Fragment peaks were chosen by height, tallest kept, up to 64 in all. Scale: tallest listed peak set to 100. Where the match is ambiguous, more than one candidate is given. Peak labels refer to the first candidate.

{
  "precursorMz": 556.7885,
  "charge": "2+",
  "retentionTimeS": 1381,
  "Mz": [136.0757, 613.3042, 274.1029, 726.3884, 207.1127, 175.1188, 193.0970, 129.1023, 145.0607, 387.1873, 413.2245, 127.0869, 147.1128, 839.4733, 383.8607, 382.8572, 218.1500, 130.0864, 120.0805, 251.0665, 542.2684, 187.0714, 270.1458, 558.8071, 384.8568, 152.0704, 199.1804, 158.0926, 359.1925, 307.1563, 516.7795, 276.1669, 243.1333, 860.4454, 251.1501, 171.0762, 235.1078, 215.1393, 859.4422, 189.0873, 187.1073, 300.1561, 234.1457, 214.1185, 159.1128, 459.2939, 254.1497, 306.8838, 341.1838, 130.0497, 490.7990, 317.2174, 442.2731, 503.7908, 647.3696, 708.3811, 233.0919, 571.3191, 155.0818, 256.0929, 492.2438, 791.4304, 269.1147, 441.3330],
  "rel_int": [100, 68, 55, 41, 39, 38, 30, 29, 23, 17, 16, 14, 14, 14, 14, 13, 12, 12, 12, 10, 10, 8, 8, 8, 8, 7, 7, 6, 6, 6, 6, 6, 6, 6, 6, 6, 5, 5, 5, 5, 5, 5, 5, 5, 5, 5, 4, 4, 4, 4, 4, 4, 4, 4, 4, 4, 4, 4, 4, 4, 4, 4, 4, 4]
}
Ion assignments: y1+ +R at 175.1188 | y2+ +T at 276.1669 | y3+ +H at 413.2245 | y4+ +E at 542.2684 | y5+ +A at 613.3042 | y5++ at 307.1563 | y6+ +I at 726.3884 | y7+ +L at 839.4733 | b2+ +SG at 145.0607 | b3+ +E at 274.1029 | b4+ +L at 387.1873 | y1-NH3+ at 158.0926 | y6-H2O+ at 708.3811 | b3-H2O+ at 256.0929 | a4+ at 359.1925 | GEL internal at 300.1561
Assignment: SGELIAEHTR
How sure: 99%
Next best: none close
Modifications: none
Formula: C46H77N15O17
Error: +0.2 ppm
Intensity explained: 40%
Bond coverage: 8 of 9
Organism: Salpingoeca rosetta
Measured neutral mass: 1111.562 Da
Residues the ladder does not order: S1-G2

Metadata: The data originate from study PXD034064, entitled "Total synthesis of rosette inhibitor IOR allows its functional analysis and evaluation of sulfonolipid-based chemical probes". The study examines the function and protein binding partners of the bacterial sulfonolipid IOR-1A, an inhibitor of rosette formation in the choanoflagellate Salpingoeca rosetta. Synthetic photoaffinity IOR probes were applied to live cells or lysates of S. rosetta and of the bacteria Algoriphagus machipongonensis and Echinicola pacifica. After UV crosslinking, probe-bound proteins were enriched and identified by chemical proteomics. Peptides were produced with trypsin as the protease.